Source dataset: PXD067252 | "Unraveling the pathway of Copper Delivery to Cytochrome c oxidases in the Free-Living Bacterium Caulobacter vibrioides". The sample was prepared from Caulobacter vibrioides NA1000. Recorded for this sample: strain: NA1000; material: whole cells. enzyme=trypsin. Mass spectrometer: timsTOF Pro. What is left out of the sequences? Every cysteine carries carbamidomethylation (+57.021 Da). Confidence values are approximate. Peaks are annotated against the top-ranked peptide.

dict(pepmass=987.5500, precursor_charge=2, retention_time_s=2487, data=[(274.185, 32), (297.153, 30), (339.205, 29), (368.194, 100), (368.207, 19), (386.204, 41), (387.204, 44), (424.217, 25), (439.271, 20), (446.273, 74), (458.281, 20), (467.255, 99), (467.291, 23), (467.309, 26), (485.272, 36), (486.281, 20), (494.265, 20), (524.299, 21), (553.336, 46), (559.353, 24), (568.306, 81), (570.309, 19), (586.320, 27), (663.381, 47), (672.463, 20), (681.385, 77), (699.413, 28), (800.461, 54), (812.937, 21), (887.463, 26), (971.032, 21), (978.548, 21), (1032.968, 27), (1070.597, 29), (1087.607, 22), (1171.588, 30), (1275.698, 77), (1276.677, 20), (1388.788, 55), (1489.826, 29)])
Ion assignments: b4-H2O+ at 368.194, b5-H2O+ at 467.255, b6-H2O+ at 568.306, y12+ at 1275.698, b7-H2O+ at 681.385, y4+ at 446.273, y13+ at 1388.788, b8+ at 800.461, b4+ at 386.204, b5+ at 485.272, y2+ at 274.185, y10-NH3+ at 1070.597, y14+ at 1489.826, b7+ at 699.413, b6+ at 586.320, y5+ at 559.353, y10+ at 1087.607, prec-H2O++ at 978.548
Ranked matches: {"GLQSVTITSNTAELITAVR": "almost certain, 99%"}
Monoisotopic mass: 1973.0793 Da
Precursor mass error: +3.1 ppm
Explained intensity: 61%
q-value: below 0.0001
From protein: Periplasmic multidrug efflux lipoprotein (CCNA_01261, A0A0H3C6X3)
Species: Caulobacter vibrioides
Precursor neutral mass: 1973.085 Da
Stretches of unproven order: G1-S4, N10-L14, T16-A17, V18-R19